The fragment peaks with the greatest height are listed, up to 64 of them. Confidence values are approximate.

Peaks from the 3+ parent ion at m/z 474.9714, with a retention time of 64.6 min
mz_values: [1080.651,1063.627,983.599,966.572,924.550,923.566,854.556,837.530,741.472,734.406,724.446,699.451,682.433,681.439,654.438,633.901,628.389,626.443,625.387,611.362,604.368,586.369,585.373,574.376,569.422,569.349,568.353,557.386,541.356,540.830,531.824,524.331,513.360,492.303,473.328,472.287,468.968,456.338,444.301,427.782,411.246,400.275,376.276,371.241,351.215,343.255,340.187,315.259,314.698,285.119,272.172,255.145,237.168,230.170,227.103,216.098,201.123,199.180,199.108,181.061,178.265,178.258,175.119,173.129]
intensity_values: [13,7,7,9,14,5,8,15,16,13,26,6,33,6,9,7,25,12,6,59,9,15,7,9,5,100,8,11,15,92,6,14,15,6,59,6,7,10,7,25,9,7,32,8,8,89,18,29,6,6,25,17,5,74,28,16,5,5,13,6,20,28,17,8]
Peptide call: [+229.1629]-LLLERPSPIR [very likely, 90%]
Modified residues: a TMT 6/10/11-plex tag on the N-terminus
Molecular formula: C62[13C]4H116N17[15N]O16
Theoretical neutral mass: 1421.8921 Da
Mass error: +0.2 ppm
Backbone bonds with an ion: 7 of 9
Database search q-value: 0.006
Precursor neutral mass: 1421.892 Da
Residues the ladder does not order: E4-R5, S7-P8
Peaks accounted for: y9(2+) at 540.830 | b1 at 343.255 | cleaved tag at 230.170 | a1 at 315.259 | b5(2+) at 427.782 | y1 at 175.119 | y9 at 1080.651 | b2 at 456.338 | b8(2+) at 568.353 | y9-17 at 1063.627 | prec-18(3+) at 468.968 | y4 at 472.287 | y9-18(2+) at 531.824 | b3 at 569.422
Probable second peptide in the scan: [+229.1629]-IPELLSLRPR/3 at m/z 474.97, with y2 at 272.172 | y4 at 541.356 | b3 at 569.349 | y5 at 628.389 | b4 at 682.433 | y6 at 741.472 | y7 at 854.556 | y8 at 983.599

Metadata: The sample material stems from Cricetulus griseus. Conditions of this sample: tmt channels: CHO-K1-IgG cells, CHL-YN-IgG cells, lung tissue (triplicates); fraction: 23. The peptides result from digestion with trypsin. Instrument: Orbitrap Fusion Lumos, HCD.